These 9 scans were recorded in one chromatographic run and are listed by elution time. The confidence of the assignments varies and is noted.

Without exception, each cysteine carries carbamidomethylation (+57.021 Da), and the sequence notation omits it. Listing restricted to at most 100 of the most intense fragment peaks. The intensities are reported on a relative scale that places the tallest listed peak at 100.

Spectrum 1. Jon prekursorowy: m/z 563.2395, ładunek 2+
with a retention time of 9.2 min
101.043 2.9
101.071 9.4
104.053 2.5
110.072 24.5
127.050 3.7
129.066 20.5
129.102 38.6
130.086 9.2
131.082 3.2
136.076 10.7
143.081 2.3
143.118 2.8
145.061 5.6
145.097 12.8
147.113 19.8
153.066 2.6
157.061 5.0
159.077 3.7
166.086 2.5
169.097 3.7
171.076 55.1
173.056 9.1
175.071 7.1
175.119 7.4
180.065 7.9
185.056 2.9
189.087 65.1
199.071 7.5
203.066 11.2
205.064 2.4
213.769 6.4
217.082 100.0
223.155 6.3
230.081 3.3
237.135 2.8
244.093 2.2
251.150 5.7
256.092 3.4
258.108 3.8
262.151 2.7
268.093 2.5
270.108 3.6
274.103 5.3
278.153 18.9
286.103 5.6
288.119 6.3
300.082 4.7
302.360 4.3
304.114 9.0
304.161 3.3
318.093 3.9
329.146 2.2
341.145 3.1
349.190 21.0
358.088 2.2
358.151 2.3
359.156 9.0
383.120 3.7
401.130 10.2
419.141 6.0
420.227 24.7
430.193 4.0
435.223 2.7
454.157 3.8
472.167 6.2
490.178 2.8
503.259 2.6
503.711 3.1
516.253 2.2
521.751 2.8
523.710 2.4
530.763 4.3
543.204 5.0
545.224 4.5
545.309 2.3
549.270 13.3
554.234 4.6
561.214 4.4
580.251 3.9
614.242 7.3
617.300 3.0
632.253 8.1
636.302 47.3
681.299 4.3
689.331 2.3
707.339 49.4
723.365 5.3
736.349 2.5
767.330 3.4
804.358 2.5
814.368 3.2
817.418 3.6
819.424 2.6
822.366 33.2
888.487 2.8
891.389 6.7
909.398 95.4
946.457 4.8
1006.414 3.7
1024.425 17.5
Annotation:
104.053	M immonium
129.102	y1-H2O
130.086	y1-NH3
131.082	int(AS-CO)
143.081	int(AA)
147.113	y1
159.077	int(AS)
175.071	int(DS-CO)
185.056	int(DS-H2O)
189.087	a2
199.071	b2-H2O
203.066	int(DS)
217.082	b2
256.092	int(SDA-H2O)
270.108	int(ASE-H2O)
274.103	int(SDA)
278.153	y2
286.103	b3-H2O
288.119	int(ASE)
300.082	int(DSD-H2O)
304.114	b3
318.093	int(DSD)
349.190	y3
359.156	int(ASEA)
401.130	b4-H2O
419.141	b4
420.227	y4
472.167	b5-H2O
490.178	b5
503.711	y10-H2O^2+
549.270	y5
554.234	parent-H2O^2+
636.302	y6
689.331	y7-H2O
707.339	y7
804.358	y8-H2O
822.366	y8
891.389	y9-H2O
909.398	y9
1006.414	y10-H2O
1024.425	y10
Best hit: TDSDASEAAMK
Confidence: 99%
PTMs: none
Monoisotopic mass: 1124.4656 Da
Bond coverage: 10 of 10
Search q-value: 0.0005

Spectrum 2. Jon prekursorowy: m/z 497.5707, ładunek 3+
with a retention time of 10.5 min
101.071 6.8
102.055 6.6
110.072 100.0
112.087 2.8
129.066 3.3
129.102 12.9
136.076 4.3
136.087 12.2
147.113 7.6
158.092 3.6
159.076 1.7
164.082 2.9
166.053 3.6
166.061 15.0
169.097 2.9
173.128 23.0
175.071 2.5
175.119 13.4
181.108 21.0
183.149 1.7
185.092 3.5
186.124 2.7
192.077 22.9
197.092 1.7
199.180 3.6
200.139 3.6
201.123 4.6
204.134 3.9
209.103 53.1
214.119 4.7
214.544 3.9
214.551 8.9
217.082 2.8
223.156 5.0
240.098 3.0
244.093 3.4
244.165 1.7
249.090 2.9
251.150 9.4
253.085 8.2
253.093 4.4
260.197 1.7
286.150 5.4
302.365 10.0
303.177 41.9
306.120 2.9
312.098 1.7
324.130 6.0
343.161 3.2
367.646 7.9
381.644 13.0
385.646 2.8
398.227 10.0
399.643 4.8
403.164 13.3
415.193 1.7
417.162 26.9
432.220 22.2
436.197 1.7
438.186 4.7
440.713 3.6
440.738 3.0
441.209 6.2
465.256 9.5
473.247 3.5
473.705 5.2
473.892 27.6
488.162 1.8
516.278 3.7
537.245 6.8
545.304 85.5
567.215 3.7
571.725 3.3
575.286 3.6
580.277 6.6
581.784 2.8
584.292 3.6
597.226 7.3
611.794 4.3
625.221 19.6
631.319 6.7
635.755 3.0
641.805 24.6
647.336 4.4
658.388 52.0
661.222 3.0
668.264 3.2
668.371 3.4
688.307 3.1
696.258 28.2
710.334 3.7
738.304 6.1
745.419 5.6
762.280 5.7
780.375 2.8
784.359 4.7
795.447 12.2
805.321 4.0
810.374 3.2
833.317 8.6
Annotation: no assignments
Best hit: not identified

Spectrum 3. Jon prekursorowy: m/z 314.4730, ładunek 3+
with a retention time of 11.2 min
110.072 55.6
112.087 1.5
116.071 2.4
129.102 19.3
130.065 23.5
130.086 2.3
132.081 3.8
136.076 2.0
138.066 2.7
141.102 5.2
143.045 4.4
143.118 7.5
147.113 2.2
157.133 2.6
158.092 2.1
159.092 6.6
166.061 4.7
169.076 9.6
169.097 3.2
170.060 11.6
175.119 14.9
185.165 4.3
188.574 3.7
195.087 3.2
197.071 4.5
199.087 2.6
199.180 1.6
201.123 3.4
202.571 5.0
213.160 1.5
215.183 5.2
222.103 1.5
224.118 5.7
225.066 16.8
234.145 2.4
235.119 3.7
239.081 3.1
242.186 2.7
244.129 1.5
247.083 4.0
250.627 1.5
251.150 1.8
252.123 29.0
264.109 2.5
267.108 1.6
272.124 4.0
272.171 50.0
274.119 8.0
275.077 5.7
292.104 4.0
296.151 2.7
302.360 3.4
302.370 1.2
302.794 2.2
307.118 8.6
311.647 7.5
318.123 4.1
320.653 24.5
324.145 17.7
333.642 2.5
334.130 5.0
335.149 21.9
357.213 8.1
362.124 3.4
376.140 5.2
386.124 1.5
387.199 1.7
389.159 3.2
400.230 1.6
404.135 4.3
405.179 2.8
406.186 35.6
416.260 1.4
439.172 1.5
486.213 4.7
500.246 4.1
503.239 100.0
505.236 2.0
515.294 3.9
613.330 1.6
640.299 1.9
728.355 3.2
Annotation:
110.072	H immonium
112.087	R-NH3 immonium
141.102	int(PA-CO)
158.092	y1-NH3
159.092	W immonium
169.097	int(PA)
175.119	y1
235.119	int(HP)
252.123	y4^2+
274.119	a2
296.151	int(WH-CO)
318.123	y2-NH3
320.653	y5^2+
324.145	int(WH)
335.149	y2
389.159	y3-NH3
405.179	y6-NH3^2+
406.186	y3
439.172	b3
486.213	y4-NH3
503.239	y4
640.299	y5
Best hit: DWHPACR
Confidence: 95%
PTMs: only the fixed ones
Monoisotopic mass: 940.3974 Da
Bond coverage: 5 of 6
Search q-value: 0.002

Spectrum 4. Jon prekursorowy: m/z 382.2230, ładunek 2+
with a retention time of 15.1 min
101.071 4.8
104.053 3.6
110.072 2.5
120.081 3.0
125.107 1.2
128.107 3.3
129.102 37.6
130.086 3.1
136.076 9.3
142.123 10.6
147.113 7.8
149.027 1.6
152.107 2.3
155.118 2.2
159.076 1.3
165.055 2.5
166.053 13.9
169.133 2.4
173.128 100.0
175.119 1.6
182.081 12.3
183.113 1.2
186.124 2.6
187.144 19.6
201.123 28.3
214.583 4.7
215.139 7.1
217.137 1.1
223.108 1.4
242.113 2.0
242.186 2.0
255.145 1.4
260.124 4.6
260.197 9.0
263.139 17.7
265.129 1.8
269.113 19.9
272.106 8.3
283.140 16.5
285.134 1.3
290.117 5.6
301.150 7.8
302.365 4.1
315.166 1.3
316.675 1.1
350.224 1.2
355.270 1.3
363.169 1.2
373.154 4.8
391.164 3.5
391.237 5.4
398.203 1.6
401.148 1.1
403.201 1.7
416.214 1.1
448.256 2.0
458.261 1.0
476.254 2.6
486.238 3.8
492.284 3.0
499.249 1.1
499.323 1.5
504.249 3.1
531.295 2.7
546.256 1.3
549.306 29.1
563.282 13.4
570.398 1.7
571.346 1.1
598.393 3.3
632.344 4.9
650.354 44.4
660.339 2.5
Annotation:
104.053	M immonium
129.102	y1-H2O
130.086	y1-NH3
147.113	y1
187.144	a2
215.139	b2
242.113	int(TGT-H2O)
242.186	y2-H2O
260.124	int(TGT)
260.197	y2
272.106	int(GTM-H2O)
290.117	int(GTM)
316.675	y6-H2O^2+
391.164	int(TGTM)
391.237	y3
403.201	int(GTML)
476.254	a5
486.238	b5-H2O
492.284	y4
504.249	b5
531.295	y5-H2O
549.306	y5
632.344	y6-H2O
650.354	y6
Best hit: ITGTMLK
Confidence: 99%
PTMs: none
Monoisotopic mass: 762.4310 Da
Bond coverage: 6 of 6
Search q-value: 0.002

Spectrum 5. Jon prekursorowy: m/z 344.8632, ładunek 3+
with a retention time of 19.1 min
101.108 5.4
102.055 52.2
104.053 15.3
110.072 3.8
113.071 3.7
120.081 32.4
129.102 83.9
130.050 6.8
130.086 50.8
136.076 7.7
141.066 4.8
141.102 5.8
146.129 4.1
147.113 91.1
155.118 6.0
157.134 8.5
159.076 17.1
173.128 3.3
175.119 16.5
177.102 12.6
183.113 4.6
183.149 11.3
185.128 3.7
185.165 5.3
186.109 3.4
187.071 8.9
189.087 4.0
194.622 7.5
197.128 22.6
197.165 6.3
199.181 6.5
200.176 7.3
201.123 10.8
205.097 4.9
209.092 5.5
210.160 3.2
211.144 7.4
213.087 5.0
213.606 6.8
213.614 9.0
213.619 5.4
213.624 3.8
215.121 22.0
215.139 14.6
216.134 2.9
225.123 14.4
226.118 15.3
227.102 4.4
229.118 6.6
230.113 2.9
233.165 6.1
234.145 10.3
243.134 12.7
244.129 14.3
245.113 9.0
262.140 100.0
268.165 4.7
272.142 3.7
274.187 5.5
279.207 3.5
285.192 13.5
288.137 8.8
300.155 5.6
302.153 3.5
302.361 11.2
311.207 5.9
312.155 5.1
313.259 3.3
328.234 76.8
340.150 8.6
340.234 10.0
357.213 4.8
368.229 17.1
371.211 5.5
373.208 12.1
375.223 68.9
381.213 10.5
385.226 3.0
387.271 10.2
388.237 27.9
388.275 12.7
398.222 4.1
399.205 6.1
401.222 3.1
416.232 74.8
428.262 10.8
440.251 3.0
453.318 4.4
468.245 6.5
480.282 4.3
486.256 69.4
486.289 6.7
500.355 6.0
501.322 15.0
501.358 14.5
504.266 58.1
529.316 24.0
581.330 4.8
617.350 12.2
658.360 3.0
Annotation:
101.108	a1
102.055	E immonium
104.053	M immonium
129.102	y1-H2O
130.086	y1-NH3
147.113	y1
200.176	a2
201.123	int(LD-CO)
210.160	b2-H2O
211.144	b2-NH3
215.139	int(IE-CO)
225.123	int(IE-H2O)
229.118	int(LD)
243.134	int(IE)
244.129	y2-H2O
245.113	y2-NH3
262.140	y2
268.165	b3-NH3
285.192	b3
288.137	int(VGM)
302.153	int(GMI)
357.213	y3-H2O
375.223	y3
388.237	a4
398.222	b4-H2O
399.205	b4-NH3
401.222	int(VGMI)
416.232	b4
486.256	y4-H2O
501.322	a5
504.266	y4
529.316	b5
617.350	y5
658.360	b6
Best hit: KVGMIELDK
Confidence: 99%
PTMs: none
Monoisotopic mass: 1031.5685 Da
Bond coverage: 6 of 8
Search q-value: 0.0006

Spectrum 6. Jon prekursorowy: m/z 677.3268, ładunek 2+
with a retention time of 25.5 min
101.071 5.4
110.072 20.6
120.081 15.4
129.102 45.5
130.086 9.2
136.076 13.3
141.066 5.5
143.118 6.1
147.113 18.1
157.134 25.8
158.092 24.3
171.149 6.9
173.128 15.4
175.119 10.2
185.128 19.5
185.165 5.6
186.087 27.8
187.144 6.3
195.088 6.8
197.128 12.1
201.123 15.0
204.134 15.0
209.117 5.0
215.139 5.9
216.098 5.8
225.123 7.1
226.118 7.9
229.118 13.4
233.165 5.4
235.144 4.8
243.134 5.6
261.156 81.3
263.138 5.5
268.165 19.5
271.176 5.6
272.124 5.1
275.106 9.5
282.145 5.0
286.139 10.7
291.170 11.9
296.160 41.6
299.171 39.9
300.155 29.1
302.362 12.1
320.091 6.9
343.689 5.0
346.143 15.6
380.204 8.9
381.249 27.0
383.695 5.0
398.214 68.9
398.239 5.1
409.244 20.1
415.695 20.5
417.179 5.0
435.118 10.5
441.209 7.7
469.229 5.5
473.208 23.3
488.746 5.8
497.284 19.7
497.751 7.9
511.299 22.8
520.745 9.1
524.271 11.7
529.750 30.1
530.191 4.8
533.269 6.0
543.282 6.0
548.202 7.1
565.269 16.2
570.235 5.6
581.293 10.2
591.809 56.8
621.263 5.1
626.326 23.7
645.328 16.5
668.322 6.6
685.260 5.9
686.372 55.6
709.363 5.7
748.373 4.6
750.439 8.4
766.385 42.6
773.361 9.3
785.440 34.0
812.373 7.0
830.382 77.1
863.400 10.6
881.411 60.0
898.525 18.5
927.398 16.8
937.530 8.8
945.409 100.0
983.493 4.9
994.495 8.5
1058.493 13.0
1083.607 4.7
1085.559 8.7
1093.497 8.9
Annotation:
101.071	Q immonium
110.072	H immonium
129.102	y1-H2O
130.086	y1-NH3
147.113	y1
157.134	int(LA-CO)
185.128	int(LA)
195.088	int(HG)
197.128	a2
201.123	int(LD-CO)
204.134	y2
225.123	b2
229.118	int(LD)
261.156	y3
268.165	a3
286.139	int(LDG)
296.160	b3
300.155	int(ALD)
320.091	int(DGM[+15.9949])
380.204	y4-H2O
381.249	a4
383.695	y8-CH4SO^2+
398.214	y4
409.244	b4
415.695	y8^2+
435.118	int(DGM[+15.9949]D)
441.209	y9-CH4SO^2+
473.208	y9^2+
497.751	y10-CH4SO^2+
511.299	y5
520.745	y10-H2O^2+
524.271	b5
529.750	y10^2+
533.269	y11-CH4SO^2+
565.269	y11^2+
581.293	b6
626.326	y6
645.328	parent-CH4SO^2+
668.322	parent-H2O^2+
709.363	y7-CH4SO
766.385	y8-CH4SO
773.361	y7
812.373	y8-H2O
830.382	y8
881.411	y9-CH4SO
927.398	y9-H2O
945.409	y9
994.495	y10-CH4SO
1058.493	y10
1093.497	b10
Best hit: [-17.0265]-QLALDGM[+15.9949]DIHGGK
Confidence: 99%
PTMs: cyclisation to pyroglutamate on the N-terminus and oxidation on M7
Monoisotopic mass: 1352.6395 Da
Bond coverage: 11 of 12
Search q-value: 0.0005

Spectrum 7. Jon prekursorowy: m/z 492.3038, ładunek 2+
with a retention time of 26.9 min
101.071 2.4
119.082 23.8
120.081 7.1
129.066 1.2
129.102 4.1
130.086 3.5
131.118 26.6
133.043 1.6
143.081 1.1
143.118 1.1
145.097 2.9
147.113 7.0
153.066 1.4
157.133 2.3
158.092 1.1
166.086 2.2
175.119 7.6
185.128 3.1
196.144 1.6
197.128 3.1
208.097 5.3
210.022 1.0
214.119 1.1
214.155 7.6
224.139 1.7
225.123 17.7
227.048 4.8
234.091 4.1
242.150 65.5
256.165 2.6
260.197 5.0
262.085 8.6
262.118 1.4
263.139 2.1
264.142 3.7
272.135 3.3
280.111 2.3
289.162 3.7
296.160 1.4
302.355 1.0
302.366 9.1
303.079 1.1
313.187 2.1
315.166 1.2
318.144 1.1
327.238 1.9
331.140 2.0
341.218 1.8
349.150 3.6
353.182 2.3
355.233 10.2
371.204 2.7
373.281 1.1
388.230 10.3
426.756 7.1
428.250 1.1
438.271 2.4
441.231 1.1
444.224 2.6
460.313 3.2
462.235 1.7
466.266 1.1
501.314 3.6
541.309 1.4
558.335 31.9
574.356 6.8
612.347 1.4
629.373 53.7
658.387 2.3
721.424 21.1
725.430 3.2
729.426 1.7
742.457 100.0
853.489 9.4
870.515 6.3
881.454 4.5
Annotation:
101.071	Q immonium
129.066	int(AG)
157.133	int(LA-CO)
158.092	y1-NH3
175.119	y1
185.128	int(LA)
214.119	int(VN)
214.155	a2
224.139	b2-H2O
225.123	b2-NH3
242.150	b2
272.135	y2-NH3
289.162	y2
313.187	int(QLA)
327.238	a3
341.218	int(AGIV)
355.233	b3
371.204	y3-NH3
388.230	y3
466.266	b5-NH3
501.314	y4
541.309	y5-NH3
558.335	y5
612.347	y6-NH3
629.373	y6
725.430	y7-NH3
742.457	y7
853.489	y8-NH3
870.515	y8
Best hit: IQLAGIVNR
Confidence: 99%
PTMs: none
Monoisotopic mass: 982.5924 Da
Bond coverage: 8 of 8
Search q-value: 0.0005

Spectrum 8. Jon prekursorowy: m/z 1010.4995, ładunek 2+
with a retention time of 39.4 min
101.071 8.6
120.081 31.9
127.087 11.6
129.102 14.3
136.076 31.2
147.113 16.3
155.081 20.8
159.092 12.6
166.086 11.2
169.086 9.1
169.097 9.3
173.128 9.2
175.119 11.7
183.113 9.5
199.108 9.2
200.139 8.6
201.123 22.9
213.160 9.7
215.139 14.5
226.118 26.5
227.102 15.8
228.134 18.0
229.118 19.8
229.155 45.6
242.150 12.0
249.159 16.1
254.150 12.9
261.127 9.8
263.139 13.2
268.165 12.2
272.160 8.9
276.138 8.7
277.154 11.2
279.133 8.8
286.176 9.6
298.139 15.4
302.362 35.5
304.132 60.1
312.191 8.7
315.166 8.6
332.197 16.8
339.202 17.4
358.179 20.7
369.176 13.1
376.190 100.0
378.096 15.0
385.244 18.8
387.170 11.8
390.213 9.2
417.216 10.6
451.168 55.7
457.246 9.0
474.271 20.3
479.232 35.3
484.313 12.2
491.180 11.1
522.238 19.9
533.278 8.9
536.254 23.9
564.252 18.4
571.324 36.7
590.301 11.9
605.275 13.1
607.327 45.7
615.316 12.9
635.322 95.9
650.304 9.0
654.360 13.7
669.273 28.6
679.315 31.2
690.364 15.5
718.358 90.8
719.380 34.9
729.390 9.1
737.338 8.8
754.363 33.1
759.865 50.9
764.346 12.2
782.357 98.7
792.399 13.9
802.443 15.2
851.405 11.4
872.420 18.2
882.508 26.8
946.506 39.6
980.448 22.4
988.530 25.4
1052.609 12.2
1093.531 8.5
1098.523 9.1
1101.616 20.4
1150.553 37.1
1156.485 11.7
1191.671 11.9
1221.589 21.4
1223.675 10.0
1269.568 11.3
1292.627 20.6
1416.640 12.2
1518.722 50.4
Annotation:
101.071	Q immonium
120.081	F immonium
129.102	y1-H2O
136.076	Y immonium
147.113	y1
159.092	W immonium
249.159	a2
277.154	b2
390.213	y3
759.865	y14^2+
851.405	y7
872.420	y17^2+
980.448	y8
1093.531	y9
1150.553	y10
1221.589	y11
1292.627	y12
1518.722	y14
Best hit: YLGPAPEAAGIEEQGFGWK
Confidence: 99%
PTMs: none
Monoisotopic mass: 2018.9738 Da
Bond coverage: 10 of 18
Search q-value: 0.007

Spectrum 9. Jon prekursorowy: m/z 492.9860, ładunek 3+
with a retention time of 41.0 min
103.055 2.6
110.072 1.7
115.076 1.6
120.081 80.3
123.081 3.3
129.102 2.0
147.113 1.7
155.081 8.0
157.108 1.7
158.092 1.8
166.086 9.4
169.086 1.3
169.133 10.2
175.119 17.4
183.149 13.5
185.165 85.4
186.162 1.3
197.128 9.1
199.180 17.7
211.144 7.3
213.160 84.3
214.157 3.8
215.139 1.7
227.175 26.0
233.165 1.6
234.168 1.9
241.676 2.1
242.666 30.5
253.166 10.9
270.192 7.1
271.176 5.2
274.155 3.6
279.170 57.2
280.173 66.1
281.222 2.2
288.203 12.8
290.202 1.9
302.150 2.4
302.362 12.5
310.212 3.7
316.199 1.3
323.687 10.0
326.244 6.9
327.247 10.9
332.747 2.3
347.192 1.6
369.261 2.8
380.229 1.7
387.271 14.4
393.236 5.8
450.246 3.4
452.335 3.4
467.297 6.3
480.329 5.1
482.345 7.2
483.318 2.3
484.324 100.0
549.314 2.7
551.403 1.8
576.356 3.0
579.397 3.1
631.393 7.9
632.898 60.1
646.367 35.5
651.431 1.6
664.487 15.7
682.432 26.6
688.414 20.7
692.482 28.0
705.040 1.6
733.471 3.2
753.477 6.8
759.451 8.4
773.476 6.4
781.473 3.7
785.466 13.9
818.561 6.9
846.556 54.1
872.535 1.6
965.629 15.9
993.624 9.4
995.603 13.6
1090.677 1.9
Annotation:
120.081	F immonium
155.081	int(PG)
157.108	y1-H2O
158.092	y1-NH3
169.133	int(PV-CO)
175.119	y1
183.149	int(PL-CO)
185.165	a2
197.128	int(PV)
211.144	int(PL)
213.160	b2
233.165	b4-NH3^2+
241.676	b4^2+
242.666	y4^2+
270.192	y2-H2O
271.176	y2-NH3
288.203	y2
290.202	b5^2+
302.150	int(PGF)
310.212	int(PVI)
316.199	y5^2+
326.244	b3
369.261	y3-H2O
387.271	y3
393.236	y7^2+
467.297	y4-NH3
480.329	int(IRPL)
482.345	b4
484.324	y4
551.403	a5
576.356	y10^2+
579.397	b5
631.393	y5
632.898	y11^2+
664.487	a6
682.432	y12^2+
688.414	y6
692.482	b6
785.466	y7
818.561	a8
846.556	b8
965.629	a9
993.624	b9
995.603	y9
1090.677	b10
Best hit: IVIRPLPGFPVIR
Confidence: 99%
PTMs: none
Monoisotopic mass: 1475.9340 Da
Bond coverage: 12 of 12
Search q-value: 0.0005

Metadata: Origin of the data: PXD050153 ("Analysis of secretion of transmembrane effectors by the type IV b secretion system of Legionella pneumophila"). Sample organism: Legionella pneumophila. The protease used was trypsin. Instrument: Q Exactive; fragmentation: HCD.